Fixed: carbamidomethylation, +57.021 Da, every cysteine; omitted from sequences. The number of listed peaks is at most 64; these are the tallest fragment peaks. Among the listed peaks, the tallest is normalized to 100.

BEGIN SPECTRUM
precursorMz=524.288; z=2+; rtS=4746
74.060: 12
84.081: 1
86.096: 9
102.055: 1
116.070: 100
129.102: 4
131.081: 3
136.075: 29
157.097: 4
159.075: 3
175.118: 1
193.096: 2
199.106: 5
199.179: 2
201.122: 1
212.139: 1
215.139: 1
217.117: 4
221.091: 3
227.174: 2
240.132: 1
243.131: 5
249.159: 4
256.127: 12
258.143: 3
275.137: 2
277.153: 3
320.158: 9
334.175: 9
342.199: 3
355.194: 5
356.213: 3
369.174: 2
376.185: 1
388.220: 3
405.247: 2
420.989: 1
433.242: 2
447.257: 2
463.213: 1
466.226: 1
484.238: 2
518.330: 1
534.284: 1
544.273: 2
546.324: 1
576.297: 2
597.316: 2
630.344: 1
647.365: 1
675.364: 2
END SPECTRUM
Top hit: VGYLLEVGTP
Confidence in the match: high, 99%
Modifications: none; Formula: C49H78N10O15; Calculated mass: 1046.5648 Da; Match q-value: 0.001; Taxon: Nitrospira moscoviensis; Precursor neutral mass: 1046.561 Da; Residues whose order the peaks leave open: V1-G2, V7-G8
Interpreted peaks: 116.070 (y1); 136.075 (imm Y); 74.060 (imm T); 256.127 (y3-H2O); 86.096 (imm L/I); 320.158 (b3); 334.175 (internal GYL); 355.194 (y4-H2O); 243.131 (internal LE); 199.106 (y2-H2O); 157.097 (b2); 217.117 (y2); 129.102 (a2); 249.159 (internal YL-CO); 131.081 (internal GT-CO); 159.075 (internal GT); 356.213 (internal LLE); 221.091 (internal GY); 342.199 (internal LEV); 277.153 (internal YL); 258.143 (internal VGT); 433.242 (b4); 447.257 (internal GYLL); 193.096 (internal GY-CO); 405.247 (a4); 675.364 (b6); 227.174 (internal LL); 597.316 (y6-H2O); 199.179 (internal LL-CO); 484.238 (y5-H2O); 546.324 (b5); 518.330 (a5); 102.055 (imm E); 240.132 (internal VGT-H2O); 215.139 (internal LE-CO)

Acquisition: Species: Nitrospira moscoviensis. Conditions of this sample: run type: fraction series; strain: M-1; genome: NZ_CP011801.1; material: cells; medium: NOB mineral salts medium with nitrite; setting: membrane bioreactor, steady state; extract: soluble protein fraction, high pH reversed-phase fractionated; fraction: high pH fraction 4. Digestion: trypsin. The spectra were recorded on Q Exactive.